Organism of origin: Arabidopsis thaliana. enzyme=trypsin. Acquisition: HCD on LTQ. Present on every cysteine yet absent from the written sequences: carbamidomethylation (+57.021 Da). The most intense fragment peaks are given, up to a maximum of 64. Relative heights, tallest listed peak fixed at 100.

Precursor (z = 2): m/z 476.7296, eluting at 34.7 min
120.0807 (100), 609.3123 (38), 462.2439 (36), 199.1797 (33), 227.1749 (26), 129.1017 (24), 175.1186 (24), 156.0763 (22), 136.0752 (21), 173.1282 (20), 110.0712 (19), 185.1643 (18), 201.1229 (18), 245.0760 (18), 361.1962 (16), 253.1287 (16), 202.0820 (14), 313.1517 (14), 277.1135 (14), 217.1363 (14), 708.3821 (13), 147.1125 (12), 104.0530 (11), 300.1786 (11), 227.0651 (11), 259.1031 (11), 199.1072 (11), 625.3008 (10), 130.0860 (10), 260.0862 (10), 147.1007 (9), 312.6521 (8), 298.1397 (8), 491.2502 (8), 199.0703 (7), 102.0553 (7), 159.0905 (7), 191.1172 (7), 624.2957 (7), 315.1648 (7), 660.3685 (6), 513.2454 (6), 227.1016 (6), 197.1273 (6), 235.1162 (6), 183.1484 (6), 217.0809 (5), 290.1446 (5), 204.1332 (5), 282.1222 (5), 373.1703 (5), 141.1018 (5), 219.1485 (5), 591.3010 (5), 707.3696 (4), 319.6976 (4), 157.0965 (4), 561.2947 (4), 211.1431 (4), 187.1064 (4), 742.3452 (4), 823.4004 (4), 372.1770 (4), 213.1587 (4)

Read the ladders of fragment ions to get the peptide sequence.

Neutral precursor mass: 951.445 Da, from m/z 476.7296 at charge 2+.

y ladder, starting at 19.018 for water plus a proton, read from the C-terminus:
y1 175.1186: +156.1008 = R
y2 361.1962: +186.0776 = W
y3 462.2439: +101.0477 = T
y4 609.3123: +147.0684 = F
y5 708.3821: +99.0698 = V
y6 823.4004: +115.0183 = D
Going from the last y ion to the whole peptide (MH+): 129.05 = E

Record: peptide EDVFTWR, matched; mass 951.445 Da, calculated.

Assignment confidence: confident
What each peak is:
102.0553 → a1
120.0807 → immonium F
159.0905 → immonium W
175.1186 → y1
217.0809 → a2
227.0651 → b2-H2O
245.0760 → b2
361.1962 → y2
462.2439 → y3
591.3010 → y4-H2O
609.3123 → y4
708.3821 → y5
823.4004 → y6